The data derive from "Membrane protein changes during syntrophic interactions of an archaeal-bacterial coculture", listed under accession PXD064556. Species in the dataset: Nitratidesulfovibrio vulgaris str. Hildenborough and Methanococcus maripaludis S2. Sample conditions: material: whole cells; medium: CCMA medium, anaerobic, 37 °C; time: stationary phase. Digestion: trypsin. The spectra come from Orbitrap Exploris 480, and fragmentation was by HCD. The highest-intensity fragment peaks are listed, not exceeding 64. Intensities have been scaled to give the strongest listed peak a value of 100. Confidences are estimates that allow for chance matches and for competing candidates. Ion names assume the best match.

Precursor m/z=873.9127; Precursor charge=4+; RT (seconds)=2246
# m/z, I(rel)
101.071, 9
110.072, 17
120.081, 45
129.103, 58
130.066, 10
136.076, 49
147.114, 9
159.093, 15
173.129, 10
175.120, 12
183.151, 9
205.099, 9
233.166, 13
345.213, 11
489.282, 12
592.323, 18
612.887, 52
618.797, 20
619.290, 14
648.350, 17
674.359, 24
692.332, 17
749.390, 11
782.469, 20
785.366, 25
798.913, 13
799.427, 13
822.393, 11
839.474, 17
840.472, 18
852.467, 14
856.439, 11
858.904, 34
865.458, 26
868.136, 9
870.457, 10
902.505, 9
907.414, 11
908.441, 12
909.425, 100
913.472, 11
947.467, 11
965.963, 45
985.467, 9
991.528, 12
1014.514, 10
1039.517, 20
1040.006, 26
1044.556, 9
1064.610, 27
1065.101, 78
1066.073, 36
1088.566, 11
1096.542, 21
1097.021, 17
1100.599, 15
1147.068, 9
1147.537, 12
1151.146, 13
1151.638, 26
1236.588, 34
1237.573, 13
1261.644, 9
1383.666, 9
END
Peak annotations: [(175.120, "y1"), (489.282, "y4"), (1236.588, "y10"), (618.797, "y10^2"), (1383.666, "y11"), (692.332, "y11^2"), (785.366, "y13^2"), (858.904, "y14^2"), (909.425, "y15^2"), (965.963, "y16^2"), (1039.517, "y17^2"), (1096.542, "y18^2"), (1147.068, "y19^2"), (822.393, "b6"), (101.071, "imm. Q"), (120.081, "imm. F"), (136.076, "imm. Y"), (159.093, "imm. W")]
Candidates:
1. YKDWTQYGGTTNFITFGEFPKDEYDLNSR - 90%
Mass error: +7.7 ppm | Protein: Periplasmic [NiFe] hydrogenase large subunit (hynA-1, Q72AS0) | Location: 283-311 | Taxon: Nitratidesulfovibrio vulgaris | Precursor neutral mass: 3491.622 Da | Residues the ladder does not order: Y1-Q6, Y7-T10, G17-E18, P20-D25, L26-S28